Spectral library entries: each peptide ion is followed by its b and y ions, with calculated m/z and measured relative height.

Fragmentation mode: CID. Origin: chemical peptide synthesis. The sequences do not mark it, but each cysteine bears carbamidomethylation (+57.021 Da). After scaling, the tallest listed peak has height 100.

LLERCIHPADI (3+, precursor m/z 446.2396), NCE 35
[
x 132.102; int 3; label y1
x 227.175; int 3; label b2
x 247.129; int 2; label y2
x 318.166; int 5; label y3
x 333.184; int 1; label y6^2
x 356.218; int 1; label b3
x 393.221; int 1; label b6^2
x 415.219; int 2; label y4
x 461.750; int 4; label b7^2
x 491.250; int 1; label y8^2
x 510.276; int 1; label b8^2
x 512.319; int 1; label b4
x 545.795; int 10; label b9^2
x 552.278; int 1; label y5
x 555.772; int 28; label y9^2
x 603.308; int 100; label b10^2
x 612.314; int 9; label y10^2
x 665.362; int 1; label y6
x 672.350; int 1; label b5
x 785.434; int 1; label b6
x 825.392; int 1; label y7
x 922.493; int 1; label b7
]

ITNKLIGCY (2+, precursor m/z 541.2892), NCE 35
[
x 182.081; int 6; label y1
x 215.139; int 11; label b2
x 229.142; int 1; label b4^2
x 329.182; int 2; label b3
x 342.112; int 9; label y2
x 342.226; int 9; label b6^2
x 370.737; int 1; label b7^2
x 399.133; int 54; label y3
x 434.223; int 1; label y7^2
x 450.752; int 14; label b8^2
x 457.277; int 9; label b4
x 484.747; int 5; label y8^2
x 512.217; int 19; label y4
x 570.361; int 17; label b5
x 625.301; int 7; label y5
x 683.445; int 100; label b6
x 740.466; int 9; label b7
x 753.396; int 5; label y6
x 867.439; int 43; label y7
x 900.497; int 18; label b8
x 968.487; int 10; label y8
]

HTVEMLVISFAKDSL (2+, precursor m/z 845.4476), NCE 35
[
x 239.114; int 2; label b2
x 334.161; int 2; label y3
x 338.182; int 3; label b3
x 384.200; int 2; label y7^2
x 462.255; int 24; label b8^2
x 462.256; int 24; label y4
x 467.225; int 8; label b4
x 490.277; int 3; label y9^2
x 505.771; int 3; label b9^2
x 533.293; int 22; label y5
x 579.305; int 1; label b10^2
x 598.265; int 11; label b5
x 612.339; int 3; label y11^2
x 614.823; int 1; label b11^2
x 676.860; int 5; label y12^2
x 680.361; int 30; label y6
x 711.349; int 28; label b6
x 726.394; int 9; label y13^2
x 736.384; int 100; label b13^2
x 767.393; int 76; label y7
x 779.900; int 54; label b14^2
x 810.418; int 63; label b7
x 880.477; int 44; label y8
x 923.502; int 64; label b8
x 979.546; int 28; label y9
x 1010.534; int 22; label b9
x 1092.630; int 16; label y10
x 1157.602; int 9; label b10
x 1223.670; int 11; label y11
x 1228.639; int 42; label b11
x 1352.713; int 14; label y12
x 1356.734; int 4; label b12
x 1451.781; int 26; label y13
x 1471.761; int 2; label b13
x 1552.829; int 10; label y14
x 1558.793; int 1; label b14
]

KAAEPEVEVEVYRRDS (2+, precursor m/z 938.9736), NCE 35
[
x 271.176; int 1; label b3
x 377.178; int 1; label y3
x 400.219; int 2; label b4
x 477.251; int 1; label b9^2
x 497.272; int 1; label b5
x 512.265; int 1; label y8^2
x 533.279; int 1; label y4
x 591.306; int 1; label b11^2
x 626.314; int 5; label b6
x 626.320; int 5; label y10^2
x 696.342; int 2; label y5
x 725.383; int 1; label b7
x 739.368; int 21; label y12^2
x 750.888; int 2; label b13^2
x 795.411; int 5; label y6
x 803.889; int 2; label y13^2
x 828.939; int 7; label b14^2
x 839.408; int 5; label y14^2
x 854.425; int 3; label b8
x 874.926; int 8; label y15^2
x 886.452; int 100; label b15^2
x 924.453; int 1; label y7
x 953.494; int 1; label b9
x 1023.522; int 3; label y8
x 1082.536; int 3; label b10
x 1152.564; int 1; label y9
x 1181.605; int 1; label b11
x 1251.633; int 2; label y10
x 1344.668; int 1; label b12
x 1380.675; int 1; label y11
x 1477.728; int 2; label y12
x 1500.769; int 1; label b13
x 1606.771; int 1; label y13
x 1656.870; int 1; label b14
x 1677.808; int 1; label y14
]

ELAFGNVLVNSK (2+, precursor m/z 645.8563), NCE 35
[
x 234.145; int 9; label y2
x 243.134; int 9; label b2
x 314.171; int 11; label b3
x 330.208; int 2; label y6^2
x 348.188; int 56; label y3
x 387.229; int 1; label y7^2
x 447.256; int 51; label y4
x 461.239; int 9; label b4
x 489.274; int 27; label y9^2
x 518.261; int 2; label b5
x 524.793; int 41; label y10^2
x 560.340; int 73; label y5
x 581.335; int 2; label y11^2
x 632.304; int 3; label b6
x 659.409; int 21; label y6
x 731.372; int 8; label b7
x 773.452; int 18; label y7
x 830.473; int 100; label y8
x 844.456; int 8; label b8
x 943.525; int 16; label b9
x 977.541; int 55; label y9
x 1048.579; int 41; label y10
x 1057.568; int 8; label b10
x 1144.600; int 2; label b11
x 1161.663; int 1; label y11
]

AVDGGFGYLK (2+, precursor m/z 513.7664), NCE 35
[
x 147.113; int 1; label y1
x 171.113; int 13; label b2
x 260.197; int 2; label y2
x 286.140; int 6; label b3
x 314.179; int 1; label y5^2
x 343.161; int 2; label b4
x 371.200; int 1; label y7^2
x 400.183; int 2; label b5
x 423.260; int 1; label y3
x 428.714; int 3; label y8^2
x 478.248; int 4; label y9^2
x 480.282; int 5; label y4
x 547.251; int 2; label b6
x 604.273; int 1; label b7
x 627.350; int 4; label y5
x 684.372; int 6; label y6
x 741.393; int 17; label y7
x 767.336; int 3; label b8
x 856.420; int 100; label y8
x 880.420; int 5; label b9
x 955.488; int 1; label y9
]

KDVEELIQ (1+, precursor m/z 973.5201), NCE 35
[
x 343.198; int 1; label b3
x 373.245; int 1; label y3
x 472.240; int 3; label b4
x 502.287; int 1; label y4
x 601.283; int 7; label b5
x 631.330; int 1; label y5
x 714.367; int 28; label b6
x 730.398; int 1; label y6
x 827.451; int 100; label b7
x 845.425; int 1; label y7
]

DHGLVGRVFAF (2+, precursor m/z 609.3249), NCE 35
[
x 237.123; int 5; label y2
x 253.093; int 37; label b2
x 261.637; int 1; label b5^2
x 290.148; int 1; label b6^2
x 310.115; int 18; label b3
x 320.184; int 1; label y5^2
x 348.695; int 1; label y6^2
x 368.198; int 3; label b7^2
x 384.192; int 3; label y3
x 398.229; int 1; label y7^2
x 417.733; int 11; label b8^2
x 423.199; int 24; label b4
x 483.260; int 3; label y4
x 483.282; int 3; label y9^2
x 491.267; int 39; label b9^2
x 522.267; int 27; label b5
x 526.785; int 100; label b10^2
x 551.811; int 36; label y10^2
x 579.289; int 2; label b6
x 639.361; int 4; label y5
x 696.383; int 51; label y6
x 735.390; int 5; label b7
x 795.451; int 51; label y7
x 834.458; int 12; label b8
x 908.535; int 14; label y8
x 965.557; int 70; label y9
x 981.526; int 9; label b9
x 1052.564; int 5; label b10
]

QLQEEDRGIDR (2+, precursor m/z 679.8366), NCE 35
[
x 242.150; int 6; label b2
x 290.146; int 4; label y2
x 308.680; int 33; label y5^2
x 366.193; int 9; label y6^2
x 370.208; int 5; label b3
x 403.230; int 4; label y3
x 430.715; int 22; label y7^2
x 450.215; int 1; label b7^2
x 460.251; int 24; label y4
x 495.236; int 6; label y8^2
x 499.251; int 6; label b4
x 535.267; int 6; label b9^2
x 559.265; int 8; label y9^2
x 592.781; int 8; label b10^2
x 616.353; int 63; label y5
x 628.294; int 9; label b5
x 731.379; int 12; label y6
x 743.321; int 31; label b6
x 860.422; int 5; label y7
x 899.422; int 10; label b7
x 956.443; int 1; label b8
x 989.465; int 1; label y8
x 1069.527; int 5; label b9
x 1117.523; int 3; label y9
x 1184.554; int 100; label b10
x 1230.607; int 1; label y10
]

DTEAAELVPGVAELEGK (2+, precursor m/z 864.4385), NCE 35
[
x 333.177; int 1; label y3
x 346.124; int 1; label b3
x 401.719; int 1; label y8^2
x 417.162; int 1; label b4
x 446.261; int 1; label y4
x 450.245; int 1; label y9^2
x 488.199; int 2; label b5
x 556.322; int 1; label y11^2
x 575.304; int 1; label y5
x 617.241; int 4; label b6
x 646.341; int 6; label y6
x 656.361; int 1; label y13^2
x 730.325; int 17; label b7
x 745.409; int 1; label y7
x 756.401; int 1; label y15^2
x 802.430; int 2; label y8
x 806.925; int 1; label y16^2
x 829.394; int 63; label b8
x 899.483; int 100; label y9
x 926.447; int 1; label b9
x 983.468; int 1; label b10
x 998.552; int 25; label y10
x 1082.536; int 5; label b11
x 1111.636; int 9; label y11
x 1153.573; int 1; label b12
x 1240.678; int 5; label y12
x 1282.616; int 1; label b13
x 1311.715; int 2; label y13
x 1382.753; int 1; label y14
x 1395.700; int 1; label b14
x 1524.743; int 2; label b15
x 1581.764; int 1; label b16
]

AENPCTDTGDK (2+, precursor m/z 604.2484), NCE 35
[
x 201.087; int 9; label b2
x 262.140; int 1; label y2
x 268.122; int 1; label y5^2
x 315.130; int 19; label b3
x 318.645; int 2; label y6^2
x 319.161; int 3; label y3
x 398.661; int 3; label y7^2
x 412.183; int 1; label b4
x 420.209; int 7; label y4
x 447.187; int 16; label y8^2
x 504.209; int 92; label y9^2
x 535.236; int 5; label y5
x 568.730; int 6; label y10^2
x 572.213; int 25; label b5
x 636.284; int 4; label y6
x 673.261; int 3; label b6
x 788.288; int 5; label b7
x 796.314; int 4; label y7
x 889.336; int 2; label b8
x 893.367; int 100; label y8
x 946.357; int 1; label b9
x 1007.410; int 29; label y9
x 1061.384; int 4; label b10
x 1136.452; int 1; label y10
]

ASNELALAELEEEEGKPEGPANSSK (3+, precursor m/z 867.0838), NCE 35
[
x 273.119; int 1; label b3
x 321.177; int 2; label y3
x 395.190; int 1; label y8^2
x 402.162; int 13; label b4
x 435.220; int 4; label y4
x 443.717; int 51; label y9^2
x 506.257; int 1; label y5
x 507.764; int 25; label y10^2
x 515.246; int 28; label b5
x 536.275; int 20; label y11^2
x 586.283; int 29; label b6
x 600.796; int 12; label y12^2
x 603.310; int 4; label y6
x 660.331; int 16; label y7
x 665.318; int 13; label y13^2
x 699.367; int 38; label b7
x 770.404; int 38; label b8
x 789.374; int 4; label y8
x 794.360; int 39; label y15^2
x 850.902; int 63; label y16^2
x 857.413; int 1; label b16^2
x 886.427; int 100; label y9
x 899.447; int 20; label b9
x 998.971; int 15; label b19^2
x 1012.531; int 21; label b10
x 1014.521; int 3; label y10
x 1071.543; int 3; label y11
x 1141.573; int 15; label b11
x 1200.585; int 4; label y12
x 1270.616; int 21; label b12
x 1329.628; int 1; label y13
x 1399.659; int 5; label b13
x 1458.671; int 1; label y14
x 1528.701; int 8; label b14
x 1585.723; int 8; label b15
x 1587.713; int 2; label y15
x 1713.818; int 14; label b16
x 1939.913; int 1; label b18
]

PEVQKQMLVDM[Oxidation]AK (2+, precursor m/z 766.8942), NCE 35
[
x 218.150; int 3; label y2
x 227.103; int 36; label b2
x 326.171; int 38; label b3
x 365.185; int 72; label y3
x 412.206; int 2; label y7^2
x 421.215; int 28; label b7^2
x 454.230; int 52; label b4
x 476.236; int 20; label y8^2
x 480.212; int 80; label y4
x 527.292; int 12; label b9^2
x 540.283; int 15; label y9^2
x 579.281; int 57; label y5
x 582.325; int 66; label b5
x 604.312; int 38; label y10^2
x 653.846; int 54; label y11^2
x 658.323; int 16; label b11^2
x 692.365; int 100; label y6
x 710.383; int 43; label b6
x 718.368; int 37; label y12^2
x 823.405; int 54; label y7
x 841.424; int 33; label b7
x 951.464; int 50; label y8
x 954.508; int 31; label b8
x 1053.576; int 50; label b9
x 1079.559; int 31; label y9
x 1168.603; int 31; label b10
x 1207.617; int 18; label y10
x 1306.686; int 2; label y11
x 1435.728; int 1; label y12
]